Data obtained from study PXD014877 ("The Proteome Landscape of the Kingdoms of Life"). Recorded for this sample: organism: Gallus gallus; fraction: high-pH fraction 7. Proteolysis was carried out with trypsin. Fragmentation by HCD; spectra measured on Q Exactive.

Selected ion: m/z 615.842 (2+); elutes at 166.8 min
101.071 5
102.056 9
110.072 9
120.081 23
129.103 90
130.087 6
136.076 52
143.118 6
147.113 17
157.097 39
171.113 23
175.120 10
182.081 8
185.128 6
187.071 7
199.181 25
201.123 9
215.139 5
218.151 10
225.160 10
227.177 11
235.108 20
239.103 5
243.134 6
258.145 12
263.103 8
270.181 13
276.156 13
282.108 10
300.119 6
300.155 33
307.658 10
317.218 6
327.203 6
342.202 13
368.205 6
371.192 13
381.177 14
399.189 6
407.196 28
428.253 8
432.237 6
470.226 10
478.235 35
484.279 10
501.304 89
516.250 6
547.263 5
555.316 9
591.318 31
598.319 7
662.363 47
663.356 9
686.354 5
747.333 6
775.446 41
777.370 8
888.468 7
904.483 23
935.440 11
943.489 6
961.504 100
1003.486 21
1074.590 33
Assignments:
147.113 → y1 +K
276.156 → y2 +E
407.196 → y3 +M
478.235 → y4 +A
591.318 → y5 +L
775.446 → y7 +LA
904.483 → y8 +E
961.504 → y9 +G
1074.590 → y10 +L
157.097 → b2 +GV
270.181 → b3 +L
327.203 → b4 +G
130.087 → y1-NH3
258.145 → y2-H2O
943.489 → y9-H2O
129.103 → a2
143.118 → int LG-CO
171.113 → int LG
185.128 → int LA
187.071 → int GE
215.139 → int EL-CO
243.134 → int EL
300.155 → int LGE
371.192 → int GELA
102.056 → immonium E
Likeliest peptide: GVLGELALAMEK
P(correct): 99%
Other candidates: none
PTMs: none
Calculated mass: 1229.6690 Da
Share of listed intensity explained: 53%
Bonds covered: 9 of 11
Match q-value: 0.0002